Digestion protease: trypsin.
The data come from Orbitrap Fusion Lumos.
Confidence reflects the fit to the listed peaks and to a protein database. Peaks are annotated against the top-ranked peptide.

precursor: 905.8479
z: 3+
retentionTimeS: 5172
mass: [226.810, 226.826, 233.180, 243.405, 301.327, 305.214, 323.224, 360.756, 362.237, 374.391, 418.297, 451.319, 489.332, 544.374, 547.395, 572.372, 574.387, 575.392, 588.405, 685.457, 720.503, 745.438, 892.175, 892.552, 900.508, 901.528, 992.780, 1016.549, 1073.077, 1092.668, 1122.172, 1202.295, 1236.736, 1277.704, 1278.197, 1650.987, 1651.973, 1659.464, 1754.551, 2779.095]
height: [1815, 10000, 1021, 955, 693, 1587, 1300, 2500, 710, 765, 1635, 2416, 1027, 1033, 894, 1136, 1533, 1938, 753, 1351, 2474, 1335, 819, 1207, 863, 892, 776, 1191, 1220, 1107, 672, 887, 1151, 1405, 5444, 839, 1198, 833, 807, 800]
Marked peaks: 451.319 = y(1), 720.503 = y(3), 360.756 = y(3)(2+), 892.552 = y(5), 1092.668 = y(7), 362.237 = b(1), 572.372 = b(3), 685.457 = b(4), 901.528 = b(6), 544.374 = a(3), 305.214 = tag ion
Candidate: [+304.2071]-GPILTDSGGFQVFSLGDIRK[+304.2071], probability 90%
Modified residues: a TMTpro tag on the N-terminus and a TMTpro tag on K20; Monoisotopic mass: 2714.5252 Da; Precursor error: -1.2 ppm; Precursor neutral mass: 2714.522 Da; Order not shown by the fragments: P2-I3, T5-D6, S7-F13, S14-L15, G16-D17, I18-R19